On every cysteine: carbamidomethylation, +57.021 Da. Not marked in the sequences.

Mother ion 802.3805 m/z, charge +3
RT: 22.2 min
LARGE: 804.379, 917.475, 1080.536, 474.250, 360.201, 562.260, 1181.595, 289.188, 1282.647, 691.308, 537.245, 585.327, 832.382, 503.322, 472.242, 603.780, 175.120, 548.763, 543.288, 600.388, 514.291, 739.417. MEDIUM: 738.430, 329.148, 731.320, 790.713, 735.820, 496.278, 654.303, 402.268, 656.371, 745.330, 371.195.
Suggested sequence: AEQAHGHTPGHTTYLLESDGQR
Probability correct: 99%
Elemental formula: C101H153N33O36 | Precursor mass error: +1.7 ppm | Share of listed intensity explained: 61% | Backbone bonds with an ion: 13 of 21 | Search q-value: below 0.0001 | Species: Paracoccus denitrificans | Order not fixed by the main ion series: A1-Q3, A4-H5, G6-H7, P9-H11, S18-D19, G20-Q21
Fragment matches:
175.120  y(1)
360.201  y(3)
562.260  y(5)
691.308  y(6)
804.379  y(7)
917.475  y(8)
1080.536  y(9)
1181.595  y(10)
1282.647  y(11)
329.148  b(3)
537.245  b(5)
731.320  b(7)
832.382  b(8)
603.780  b(12)-H2O++
654.303  b(13)-H2O++

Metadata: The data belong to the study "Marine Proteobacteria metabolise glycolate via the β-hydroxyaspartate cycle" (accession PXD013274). Sample organism: Paracoccus denitrificans PD1222. Experimental condition: strain: PD1222; material: cells; time: mid-exponential phase; extract: SDS lysate, tryptic peptides (SP3). Cleavage enzyme: trypsin. The instrument was Q Exactive.